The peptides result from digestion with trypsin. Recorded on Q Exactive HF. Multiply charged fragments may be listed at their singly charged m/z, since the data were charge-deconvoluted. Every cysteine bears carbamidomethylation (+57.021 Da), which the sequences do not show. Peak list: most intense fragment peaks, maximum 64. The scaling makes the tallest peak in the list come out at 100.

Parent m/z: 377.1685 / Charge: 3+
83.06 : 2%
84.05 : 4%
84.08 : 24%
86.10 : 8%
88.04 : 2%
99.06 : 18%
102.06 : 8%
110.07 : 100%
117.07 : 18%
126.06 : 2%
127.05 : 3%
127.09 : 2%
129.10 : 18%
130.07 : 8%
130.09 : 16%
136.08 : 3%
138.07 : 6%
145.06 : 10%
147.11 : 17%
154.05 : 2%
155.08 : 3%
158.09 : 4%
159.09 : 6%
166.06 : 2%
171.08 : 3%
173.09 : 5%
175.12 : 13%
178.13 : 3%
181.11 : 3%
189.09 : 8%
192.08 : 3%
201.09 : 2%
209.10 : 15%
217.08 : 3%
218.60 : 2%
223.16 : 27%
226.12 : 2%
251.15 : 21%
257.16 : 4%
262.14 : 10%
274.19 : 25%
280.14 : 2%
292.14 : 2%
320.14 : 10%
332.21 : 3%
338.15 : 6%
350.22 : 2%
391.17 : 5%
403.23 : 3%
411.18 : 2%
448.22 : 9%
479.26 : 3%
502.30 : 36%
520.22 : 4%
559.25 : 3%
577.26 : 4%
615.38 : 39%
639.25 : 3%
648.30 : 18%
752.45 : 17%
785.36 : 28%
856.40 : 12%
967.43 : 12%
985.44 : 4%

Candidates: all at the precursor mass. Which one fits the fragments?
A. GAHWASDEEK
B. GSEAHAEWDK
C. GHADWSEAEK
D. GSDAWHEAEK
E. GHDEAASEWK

B - GSEAHAEWDK. How many b and y ions match? 2 for A, 9 for B, 1 for C, 3 for D and 1 for E.

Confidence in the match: very strong
Assigned peaks: Imm-E-H2O = 84.05, Imm-K-NH3 = 84.08, Imm-D = 88.04, Imm-E = 102.06, Imm-H = 110.07, a_2 = 117.07, b_2-H2O = 127.05, y_1-H2O = 129.10, y_1-NH3 = 130.09, b_2 = 145.06, y_1 = 147.11, Imm-W = 159.09, int(EA-CO) = 173.09, int(AH-CO) = 181.11, int(SE-CO) = 189.09, int(EA) = 201.09, int(AH) = 209.10, int(SE) = 217.08, y_2 = 262.14, int(AHA) = 280.14, int(EAH-H2O) = 320.14, int(EAH) = 338.15, y_3 = 448.22, y_4-H2O = 559.25, y_4 = 577.26, y_5 = 648.30, y_6 = 785.36, y_7 = 856.40, y_8-H2O = 967.43, y_8 = 985.44